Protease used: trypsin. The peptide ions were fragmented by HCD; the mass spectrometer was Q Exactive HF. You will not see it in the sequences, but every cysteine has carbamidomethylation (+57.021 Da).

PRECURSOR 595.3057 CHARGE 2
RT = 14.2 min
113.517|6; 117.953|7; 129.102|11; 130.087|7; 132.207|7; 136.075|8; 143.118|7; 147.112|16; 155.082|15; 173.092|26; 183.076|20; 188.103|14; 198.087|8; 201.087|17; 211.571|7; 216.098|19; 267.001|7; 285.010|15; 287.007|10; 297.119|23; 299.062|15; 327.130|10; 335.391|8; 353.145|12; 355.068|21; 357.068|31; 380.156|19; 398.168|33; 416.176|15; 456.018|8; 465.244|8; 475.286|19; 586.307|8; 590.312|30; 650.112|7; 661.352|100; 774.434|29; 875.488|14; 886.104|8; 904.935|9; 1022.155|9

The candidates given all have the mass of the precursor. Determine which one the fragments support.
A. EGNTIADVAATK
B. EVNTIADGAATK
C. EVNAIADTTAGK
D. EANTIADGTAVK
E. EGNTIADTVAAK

D. Count the b and y ions that match: 1 for A, 1 for B, 1 for C, 8 for D and 1 for E.

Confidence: 99%
Fragment ions:
ion	m/z
y1-18	129.10
y1-17	130.09
y1	147.11
a2	173.09
b2-18	183.08
internal-NT-28	188.10
internal-NT-18	198.09
b2	201.09
internal-NT	216.10
b3-18	297.12
b4-18	398.17
b4	416.18
y5	475.29
y6	590.31
y7	661.35
y8	774.43
y9	875.49